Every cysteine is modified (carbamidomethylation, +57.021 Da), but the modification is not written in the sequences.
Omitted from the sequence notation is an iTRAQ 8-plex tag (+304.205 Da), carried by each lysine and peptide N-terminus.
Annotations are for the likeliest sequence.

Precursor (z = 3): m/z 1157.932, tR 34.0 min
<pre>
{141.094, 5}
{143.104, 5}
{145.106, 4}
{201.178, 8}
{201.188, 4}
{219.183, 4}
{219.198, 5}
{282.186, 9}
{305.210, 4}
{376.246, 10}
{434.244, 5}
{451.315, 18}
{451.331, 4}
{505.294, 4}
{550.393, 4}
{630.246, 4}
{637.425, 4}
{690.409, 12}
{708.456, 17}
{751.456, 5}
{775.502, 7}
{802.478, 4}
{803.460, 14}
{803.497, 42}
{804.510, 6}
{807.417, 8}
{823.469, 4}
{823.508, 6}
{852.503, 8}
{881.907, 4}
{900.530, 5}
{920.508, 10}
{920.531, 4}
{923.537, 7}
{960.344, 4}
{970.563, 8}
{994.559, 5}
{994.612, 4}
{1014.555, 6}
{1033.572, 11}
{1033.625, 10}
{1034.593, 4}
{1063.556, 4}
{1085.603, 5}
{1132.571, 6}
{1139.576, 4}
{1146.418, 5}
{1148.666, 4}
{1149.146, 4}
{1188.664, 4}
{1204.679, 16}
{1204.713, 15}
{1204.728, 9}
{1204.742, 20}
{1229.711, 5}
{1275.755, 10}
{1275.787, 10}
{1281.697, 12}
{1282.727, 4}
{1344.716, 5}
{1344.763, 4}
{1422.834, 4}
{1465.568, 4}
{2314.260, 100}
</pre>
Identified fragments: {"y(1) +K": 451.32, "y(2) +V": 550.39, "y(3) +S": 637.43, "y(4) +N": 751.46, "y(5) +T": 852.50, "y(6) +A": 923.54, "y(9) +PLA": 1204.71, "y(10) +A": 1275.76, "y(11) +F": 1422.83, "b(1) +A": 376.25, "b(4) +LSN": 690.41, "b(5) +L": 803.50, "b(6) +P": 900.53, "b(10)": 1188.66, "cleaved tag": 305.21}
Suggested sequence: ALSNLPGGSSEDSNEADTFAPLAATNSVK, probability 99%
Modified residues: only the fixed ones | Monoisotopic mass: 3470.7626 Da | Backbone bonds with an ion: 14 of 28 | Observed mass: 3470.774 Da

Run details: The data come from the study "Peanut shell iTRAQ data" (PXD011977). Sample organism: Arachis hypogaea. Recorded for this sample: run type: fraction series; material: shell; extract: high-pH reversed-phase peptide fraction; itraq channels: mixed treatment conditions. Enzyme used for proteolysis: trypsin. Instrument of acquisition: TripleTOF 5600.